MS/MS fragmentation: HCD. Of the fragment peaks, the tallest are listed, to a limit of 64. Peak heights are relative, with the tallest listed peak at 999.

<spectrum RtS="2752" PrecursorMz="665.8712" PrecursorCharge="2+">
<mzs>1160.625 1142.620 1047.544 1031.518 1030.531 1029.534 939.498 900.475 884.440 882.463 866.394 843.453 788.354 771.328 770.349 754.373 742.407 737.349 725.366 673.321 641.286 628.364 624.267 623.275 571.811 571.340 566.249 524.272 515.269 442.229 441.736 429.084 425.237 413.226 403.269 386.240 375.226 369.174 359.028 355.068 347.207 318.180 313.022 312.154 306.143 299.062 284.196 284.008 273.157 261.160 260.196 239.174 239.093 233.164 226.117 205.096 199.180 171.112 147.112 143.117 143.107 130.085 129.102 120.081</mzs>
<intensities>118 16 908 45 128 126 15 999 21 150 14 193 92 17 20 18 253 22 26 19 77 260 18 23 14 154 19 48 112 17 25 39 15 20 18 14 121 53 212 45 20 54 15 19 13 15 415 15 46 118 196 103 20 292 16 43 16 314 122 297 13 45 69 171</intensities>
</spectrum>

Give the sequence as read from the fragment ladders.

The precursor sits at m/z 665.8712 with charge 2+, so the neutral mass is 1329.728 Da.

y ladder as read from the C-terminus, with water plus a proton (19.018) as the base:
y1 147.112: +128.094 = K
y2 260.196: +113.084 = L/I
y3 375.226: +115.030 = D
y5 571.340: +196.114 = a mass that would fit P + V
y6 628.364: +57.024 = G
y7 742.407: +114.043 = N
y8 843.453: +101.046 = T
y9 900.475: +57.022 = G
y10 1047.544: +147.069 = F
y11 1160.625: +113.081 = L/I
Subtracting the last y ion from MH+: 170.11 = a mass that would fit A + V, or G + L/I

b-ion series, N-terminus onward, starting at 1.007 (a proton):
b2 171.112: +170.105 = a mass that would fit A + V, or G + L/I
b3 284.196: +113.084 = L/I

So far the sequence reads <gap 170.105>LFGTNG<gap 196.114>DLK, with masses in place of the unread parts. Leu and Ile weigh the same, so both are written L.

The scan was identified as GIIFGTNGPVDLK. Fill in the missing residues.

170.105 = GI (calculated 170.106)
196.114 = PV (calculated 196.121)
Calculated mass 1329.729 Da; observed 1329.728 Da.

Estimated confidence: very high, 99%
Ion assignments:
120.081 → imm F
129.102 → y1-H2O
130.085 → y1-NH3
143.117 → a2
147.112 → y1
171.112 → b2
205.096 → int(FG)
233.164 → int(IF-CO)
260.196 → y2
261.160 → int(IF)
284.196 → b3
306.143 → int(FGT)
312.154 → int(PVD)
318.180 → int(IFG)
369.174 → int(GPVD)
375.226 → y3
413.226 → y8-H2O^2
425.237 → int(PVDL)
441.736 → y9-H2O^2
442.229 → y9-NH3^2
515.269 → y10-H2O^2
524.272 → y10^2
571.340 → y5
571.811 → y11-H2O^2
628.364 → y6
742.407 → y7
843.453 → y8
882.463 → y9-H2O
900.475 → y9
939.498 → b10-NH3
1029.534 → y10-H2O
1030.531 → y10-H2O 13C
1047.544 → y10
1142.620 → y11-H2O
1160.625 → y11